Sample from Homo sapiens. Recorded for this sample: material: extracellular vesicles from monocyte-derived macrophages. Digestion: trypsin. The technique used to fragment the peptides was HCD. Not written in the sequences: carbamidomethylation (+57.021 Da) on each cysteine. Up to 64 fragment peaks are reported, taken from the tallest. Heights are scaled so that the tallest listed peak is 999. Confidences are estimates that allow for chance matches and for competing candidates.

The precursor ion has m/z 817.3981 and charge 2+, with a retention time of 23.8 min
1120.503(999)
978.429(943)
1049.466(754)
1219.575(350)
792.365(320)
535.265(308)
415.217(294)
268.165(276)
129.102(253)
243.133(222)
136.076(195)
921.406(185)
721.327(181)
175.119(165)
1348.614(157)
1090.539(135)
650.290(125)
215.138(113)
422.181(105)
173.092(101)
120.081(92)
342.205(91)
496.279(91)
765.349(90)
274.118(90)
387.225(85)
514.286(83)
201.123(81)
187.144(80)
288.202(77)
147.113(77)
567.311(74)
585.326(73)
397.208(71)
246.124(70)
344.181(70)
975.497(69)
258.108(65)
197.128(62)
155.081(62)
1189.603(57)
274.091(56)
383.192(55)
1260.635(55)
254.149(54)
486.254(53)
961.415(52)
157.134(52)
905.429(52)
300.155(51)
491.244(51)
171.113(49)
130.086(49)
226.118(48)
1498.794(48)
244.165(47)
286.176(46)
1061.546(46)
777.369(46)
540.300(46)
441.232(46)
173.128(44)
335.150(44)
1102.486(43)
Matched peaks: 175.119 y(1) | 335.150 y(2) | 422.181 y(3) | 535.265 y(4) | 650.290 y(5) | 721.327 y(6) | 792.365 y(7) | 921.406 y(8) | 978.429 y(9) | 1049.466 y(10) | 1120.503 y(11) | 1219.575 y(12) | 1348.614 y(13) | 173.092 b(2) | 286.176 b(3) | 415.217 b(4) | 514.286 b(5) | 585.326 b(6) | 1102.486 y(11)-H2O | 155.081 b(2)-H2O | 268.165 b(3)-H2O | 397.208 b(4)-H2O | 496.279 b(5)-H2O | 567.311 b(6)-H2O | 387.225 a(4) | 171.113 VA internal | 173.128 LS-CO internal | 187.144 TL-CO internal | 197.128 TL-H2O internal | 201.123 LS internal | 215.138 TL internal | 243.133 LE internal | 258.108 AGE internal | 300.155 EVA internal | 344.181 TLE internal
Putative peptide: ATLEVAAGEAADLSCR (near certain, 99%)
Mods: only the fixed ones | Elemental formula: C66H112N20O26S | Calculated monoisotopic mass: 1632.7777 Da | Bond coverage: 14 of 15 | From protein: T-cell surface glycoprotein CD1a (CD1A, P06126) | Organism: Homo sapiens | Observed mass: 1632.782 Da